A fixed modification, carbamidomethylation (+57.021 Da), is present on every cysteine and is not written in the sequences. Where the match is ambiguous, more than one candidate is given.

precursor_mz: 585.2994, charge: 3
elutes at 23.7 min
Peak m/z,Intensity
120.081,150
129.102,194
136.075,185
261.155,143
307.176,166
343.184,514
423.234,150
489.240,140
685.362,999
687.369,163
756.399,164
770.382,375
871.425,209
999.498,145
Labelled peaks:
m/z 489.240: y4
m/z 685.362: y6
m/z 343.184: y6^2
m/z 756.399: y7
m/z 871.425: y8
m/z 423.234: b4
m/z 770.382: b7
m/z 120.081: immonium F
Candidates: {"ALHTAFELDAPVRQGE": "90%"}
Calculated monoisotopic mass: 1752.8795 Da | Mass error: -1.8 ppm | Intensity explained: 73% | Bonds covered: 6 of 15 | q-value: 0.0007 | Stretches of unproven order: A1-T4, A5-E7, P11-V12, R13-E16

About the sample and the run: Experimental condition: material: biological traces on historical clothing; extract: SDS-PAGE single band, trypsin digest. For digestion, trypsin was used. For these measurements the instrument was Orbitrap Astral.